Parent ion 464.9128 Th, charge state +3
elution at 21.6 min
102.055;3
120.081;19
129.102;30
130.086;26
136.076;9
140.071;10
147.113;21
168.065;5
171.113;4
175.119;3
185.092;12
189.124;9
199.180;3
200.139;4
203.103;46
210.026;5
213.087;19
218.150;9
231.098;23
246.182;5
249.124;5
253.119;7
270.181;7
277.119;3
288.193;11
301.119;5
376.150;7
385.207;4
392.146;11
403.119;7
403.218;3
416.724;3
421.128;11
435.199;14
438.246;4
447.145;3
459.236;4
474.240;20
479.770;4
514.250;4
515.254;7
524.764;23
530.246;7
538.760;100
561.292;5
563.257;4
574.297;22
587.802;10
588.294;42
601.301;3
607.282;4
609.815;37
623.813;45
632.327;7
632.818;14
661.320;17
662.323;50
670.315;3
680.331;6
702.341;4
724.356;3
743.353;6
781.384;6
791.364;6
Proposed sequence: RYDQLRDEVAK
How sure: almost certain, 99%
PTMs: none; Cleavages seen: 7 of 10; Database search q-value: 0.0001; Residues whose order the peaks leave open: R1-D3, L5-R6
Fragment ions:
y1+	147.113
y2+	218.150
y5+	561.292
y8++	479.770
b3+	435.199
b4+	563.257
b6++	416.724
b7++	474.240
b8++	538.760
b9++	588.294
b10++	623.813
y1-H2O+	129.102
y1-NH3+	130.086
y2-H2O+	200.139
y10-H2O++	609.815
b8-NH3++	530.246
parent-NH3+++	459.236
int VA	171.113
immonium E	102.055
immonium Y	136.076

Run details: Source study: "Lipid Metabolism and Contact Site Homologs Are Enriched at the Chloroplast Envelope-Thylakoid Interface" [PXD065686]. This one is from Lathyrus oleraceus. Recorded for this sample: material: chloroplast membrane fraction; extract: sucrose gradient membrane fraction, in-gel tryptic digest. The protease here was trypsin. Mass spectrometer: Orbitrap Eclipse.